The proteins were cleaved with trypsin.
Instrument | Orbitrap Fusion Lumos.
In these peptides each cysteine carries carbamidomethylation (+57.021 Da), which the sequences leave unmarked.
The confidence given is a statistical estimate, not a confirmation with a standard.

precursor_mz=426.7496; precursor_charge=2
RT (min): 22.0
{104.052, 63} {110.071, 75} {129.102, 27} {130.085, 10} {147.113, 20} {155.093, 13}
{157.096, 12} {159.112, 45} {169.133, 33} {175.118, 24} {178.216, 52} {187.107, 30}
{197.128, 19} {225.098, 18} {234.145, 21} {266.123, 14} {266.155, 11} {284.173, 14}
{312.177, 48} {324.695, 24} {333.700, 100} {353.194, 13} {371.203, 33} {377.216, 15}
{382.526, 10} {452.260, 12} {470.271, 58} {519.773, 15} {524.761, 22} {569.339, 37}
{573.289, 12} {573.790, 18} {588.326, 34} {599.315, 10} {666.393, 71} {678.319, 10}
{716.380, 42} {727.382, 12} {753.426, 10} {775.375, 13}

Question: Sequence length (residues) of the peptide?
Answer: A total of 8 residues.

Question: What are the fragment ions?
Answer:
- y1 +K, 147.113
- y2 +H, 284.173
- y3 +S, 371.203
- y4 +V, 470.271
- y6 +PV, 666.393
- y6²⁺, 333.700
- y7 +S, 753.426
- y7²⁺, 377.216
- b2 +VS, 187.107
- y1-H2O, 129.102
- y1-NH3, 130.085
- y3-H2O, 353.194
- y4-H2O, 452.260
- y6-H2O²⁺, 324.695
- a2, 159.112
- internal PV-CO, 169.133
- internal PV, 197.128
- internal SH, 225.098
- Imm-H, 110.071

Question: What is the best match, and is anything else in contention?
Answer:
- VSPVVSHK	99%

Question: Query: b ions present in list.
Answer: b2.